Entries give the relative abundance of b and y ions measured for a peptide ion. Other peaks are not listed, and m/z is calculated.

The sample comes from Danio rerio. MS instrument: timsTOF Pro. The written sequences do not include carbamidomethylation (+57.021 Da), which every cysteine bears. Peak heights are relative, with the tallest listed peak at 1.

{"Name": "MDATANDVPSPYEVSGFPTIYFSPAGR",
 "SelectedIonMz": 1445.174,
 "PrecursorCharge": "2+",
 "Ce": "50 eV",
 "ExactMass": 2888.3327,
 "ions": [[232.140, 0.169, "y2"], [400.230, 0.387, "y4"], [419.159, 0.091, "b4"], [487.262, 0.346, "y5"], [490.197, 0.243, "b5"], [604.240, 0.346, "b6"], [634.331, 0.222, "y6"], [719.266, 0.473, "b7"], [797.394, 0.453, "y7"], [818.335, 1.000, "b8"], [910.478, 0.041, "y8"], [915.388, 0.156, "b9"], [1002.420, 0.239, "b10"], [1011.526, 0.099, "y9"], [1108.579, 0.226, "y10"], [1262.536, 0.082, "b12"], [1312.668, 0.115, "y12"], [1399.700, 0.045, "y13"], [1490.647, 0.132, "b14"], [1498.769, 0.045, "y14"], [1627.812, 0.041, "y15"]]}

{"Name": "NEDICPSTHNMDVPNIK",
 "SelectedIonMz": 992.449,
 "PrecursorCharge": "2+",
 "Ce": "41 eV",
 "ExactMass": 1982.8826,
 "ions": [[244.093, 0.568, "b2"], [260.197, 0.232, "y2"], [359.120, 0.610, "b3"], [374.240, 0.347, "y3"], [471.293, 1.000, "y4"], [472.204, 0.116, "b4"], [570.361, 0.295, "y5"], [632.234, 0.547, "b5"], [685.388, 0.621, "y6"], [816.319, 0.326, "b7"], [816.428, 0.716, "y7"], [917.367, 0.105, "b8"], [930.471, 0.253, "y8"], [1054.426, 0.610, "b9"], [1168.469, 0.484, "b10"], [1255.610, 0.253, "y11"], [1352.663, 0.200, "y12"], [1414.536, 0.274, "b12"], [1513.605, 0.221, "b13"]]}

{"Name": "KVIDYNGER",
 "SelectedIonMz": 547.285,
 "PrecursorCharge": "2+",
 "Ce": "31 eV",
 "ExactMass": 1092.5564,
 "ions": [[228.171, 0.118, "b2"], [304.162, 0.065, "y2"], [341.255, 0.250, "b3"], [361.183, 0.261, "y3"], [456.282, 0.124, "b4"], [475.226, 0.282, "y4"], [619.345, 0.056, "b5"], [638.289, 0.223, "y5"], [733.388, 0.044, "b6"], [753.316, 1.000, "y6"], [790.409, 0.054, "b7"], [866.400, 0.324, "y7"], [919.452, 0.030, "b8"], [965.469, 0.086, "y8"]]}

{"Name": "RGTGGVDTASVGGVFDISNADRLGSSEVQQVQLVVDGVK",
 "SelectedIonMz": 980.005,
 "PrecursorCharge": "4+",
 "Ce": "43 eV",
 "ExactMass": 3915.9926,
 "ions": [[259.153, 0.969, "y5^2"], [372.199, 0.719, "b4"], [418.230, 0.328, "y4"], [429.220, 0.672, "b5"], [501.254, 0.484, "b11^2"], [517.298, 0.547, "y5"], [529.765, 0.859, "b12^2"], [558.276, 1.000, "b13^2"], [606.851, 0.859, "y11^2"], [607.810, 0.906, "b14^2"], [616.366, 0.719, "y6"], [643.316, 0.641, "b7"], [656.385, 0.359, "y12^2"], [729.451, 0.328, "y7"], [738.857, 0.625, "b16^2"], [815.401, 0.766, "b9"], [857.509, 0.219, "y8"], [902.433, 0.594, "b10"], [931.456, 0.297, "b20^2"], [956.578, 0.328, "y9"], [1001.501, 0.609, "b11"], [1028.555, 0.609, "y19^2"], [1058.522, 0.688, "b12"], [1067.020, 0.578, "b22^2"], [1084.636, 0.672, "y10"], [1115.544, 0.328, "b13"], [1123.562, 0.453, "b23^2"], [1164.611, 0.812, "y22^2"], [1195.588, 0.562, "b25^2"], [1214.612, 0.156, "b14"], [1417.189, 0.172, "b29^2"]]}